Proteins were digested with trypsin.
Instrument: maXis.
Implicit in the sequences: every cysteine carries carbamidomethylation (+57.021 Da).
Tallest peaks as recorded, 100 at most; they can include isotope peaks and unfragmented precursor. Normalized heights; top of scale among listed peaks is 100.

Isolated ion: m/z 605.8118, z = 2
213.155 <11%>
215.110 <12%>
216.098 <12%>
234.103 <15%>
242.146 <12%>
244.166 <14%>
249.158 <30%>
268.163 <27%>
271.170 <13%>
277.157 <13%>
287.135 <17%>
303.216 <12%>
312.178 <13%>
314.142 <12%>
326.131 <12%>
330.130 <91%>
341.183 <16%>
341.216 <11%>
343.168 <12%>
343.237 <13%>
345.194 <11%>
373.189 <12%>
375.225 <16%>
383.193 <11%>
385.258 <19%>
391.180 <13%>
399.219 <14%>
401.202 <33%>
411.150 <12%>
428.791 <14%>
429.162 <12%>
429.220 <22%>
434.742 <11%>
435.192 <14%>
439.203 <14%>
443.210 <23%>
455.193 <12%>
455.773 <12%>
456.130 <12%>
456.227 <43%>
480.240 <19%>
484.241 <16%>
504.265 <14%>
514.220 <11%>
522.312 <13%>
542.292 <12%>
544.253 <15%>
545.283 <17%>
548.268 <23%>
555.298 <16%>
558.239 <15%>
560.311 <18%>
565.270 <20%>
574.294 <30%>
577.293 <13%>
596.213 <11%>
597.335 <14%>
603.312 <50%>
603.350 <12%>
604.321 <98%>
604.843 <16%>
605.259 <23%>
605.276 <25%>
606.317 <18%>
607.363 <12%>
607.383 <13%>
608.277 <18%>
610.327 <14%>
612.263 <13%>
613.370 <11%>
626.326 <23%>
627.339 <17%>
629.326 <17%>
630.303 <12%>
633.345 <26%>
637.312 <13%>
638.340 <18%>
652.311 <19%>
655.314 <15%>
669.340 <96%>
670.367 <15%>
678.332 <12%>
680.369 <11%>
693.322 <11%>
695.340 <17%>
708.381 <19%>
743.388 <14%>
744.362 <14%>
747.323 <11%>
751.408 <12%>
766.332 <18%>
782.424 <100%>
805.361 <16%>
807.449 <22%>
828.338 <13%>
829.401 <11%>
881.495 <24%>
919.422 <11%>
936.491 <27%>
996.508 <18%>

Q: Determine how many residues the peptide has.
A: It contains 11 residues.

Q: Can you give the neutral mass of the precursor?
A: 1209.609 Da = 2 × (m/z − 1.00728).

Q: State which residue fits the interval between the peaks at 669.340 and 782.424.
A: Between the peaks lies a gap of 113.084, matching leucine or isoleucine (L/I), for which the residue mass is 113.084.

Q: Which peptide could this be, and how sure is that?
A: {"VDDVINVSGHR": "firm"}

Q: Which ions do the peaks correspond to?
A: 312.178 is y2 | 330.130 is b3 | 439.203 is y4-17 | 443.210 is int(DDVI) | 456.227 is y4 | 542.292 is b5 | 555.298 is y5 | 652.311 is y6-17 | 669.340 is y6 | 782.424 is y7 | 881.495 is y8 | 996.508 is y9

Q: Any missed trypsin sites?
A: Zero.